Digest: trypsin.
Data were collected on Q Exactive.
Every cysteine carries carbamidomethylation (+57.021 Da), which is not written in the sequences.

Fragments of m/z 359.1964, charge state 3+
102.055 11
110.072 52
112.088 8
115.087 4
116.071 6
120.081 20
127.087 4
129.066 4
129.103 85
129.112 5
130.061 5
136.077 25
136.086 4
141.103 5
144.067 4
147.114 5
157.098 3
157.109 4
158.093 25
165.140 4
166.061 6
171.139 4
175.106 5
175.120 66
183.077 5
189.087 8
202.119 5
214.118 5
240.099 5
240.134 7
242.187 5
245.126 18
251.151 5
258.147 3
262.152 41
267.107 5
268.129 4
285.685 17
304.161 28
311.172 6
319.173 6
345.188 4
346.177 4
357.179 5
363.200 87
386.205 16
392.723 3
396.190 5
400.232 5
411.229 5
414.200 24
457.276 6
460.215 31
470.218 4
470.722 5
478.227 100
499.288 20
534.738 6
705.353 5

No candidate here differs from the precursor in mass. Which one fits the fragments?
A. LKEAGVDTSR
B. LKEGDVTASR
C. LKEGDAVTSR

LKEAGVDTSR, option A. Tally of matched b and y ions: 7 for A, 4 for B and 5 for C.

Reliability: confident, 98%
Ion assignments: 478.227 = y4, 363.200 = y3, 129.103 = int(GV-CO), 175.120 = y1, 262.152 = y2, 460.215 = y4-H2O, 158.093 = y1-NH3, 499.288 = b5, 245.126 = y2-NH3, 386.205 = int(KEAG), 102.055 = immonium E, 112.088 = immonium R-NH3, 189.087 = int(TS), 240.134 = int(KE-H2O), 357.179 = int(EAGV), 242.187 = b2, 705.353 = y7, 345.188 = y3-H2O, 346.177 = y3-NH3, 129.066 = int(AG), 157.109 = y1-H2O, 258.147 = int(KE), 157.098 = int(GV)